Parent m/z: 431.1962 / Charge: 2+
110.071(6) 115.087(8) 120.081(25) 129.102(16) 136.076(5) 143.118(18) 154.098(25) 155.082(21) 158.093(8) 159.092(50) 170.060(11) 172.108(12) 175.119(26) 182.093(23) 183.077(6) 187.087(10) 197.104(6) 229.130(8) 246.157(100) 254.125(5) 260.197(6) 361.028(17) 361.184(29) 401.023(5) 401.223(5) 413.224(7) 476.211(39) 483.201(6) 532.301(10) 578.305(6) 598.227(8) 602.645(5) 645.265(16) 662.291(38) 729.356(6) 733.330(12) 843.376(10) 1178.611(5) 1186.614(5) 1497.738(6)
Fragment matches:
175.119,y1 +R
246.157,y2 +A
361.184,y3 +D
476.211,y4 +D
662.291,y5 +W
733.330,y6 +A
158.093,y1-NH3
229.130,y2-NH3
645.265,y5-NH3
182.093,b2-H2O
183.077,b2-NH3
483.201,b4-H2O
598.227,b5-H2O
172.108,a2
159.092,imm. W
Proposed sequence: QAWDDAR
Estimated confidence: 0.99
Alternatives: none close
Monoisotopic mass: 860.3777 Da; Precursor mass error: +0.2 ppm; Explained intensity: 60%; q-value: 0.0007; Protein: ATP-dependent RNA helicase A (Dhx9, O70133); Residues: 925-931; Precursor neutral mass: 860.378 Da

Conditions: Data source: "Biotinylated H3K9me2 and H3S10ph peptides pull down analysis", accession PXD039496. Taxonomy: Mus musculus. Recorded for this sample: strain: EGFP-SSC cell line; material: spermatogonial stem cell lysate; treatment: H3K9me2 peptide bait; time: 48 h differentiation co-culture; extract: biotin-streptavidin peptide pull-down, on-bead digest. enzyme=trypsin. These spectra were measured on Orbitrap Fusion Lumos. Processing: isotope clusters collapsed and converted to charge 1; other peaks left as measured.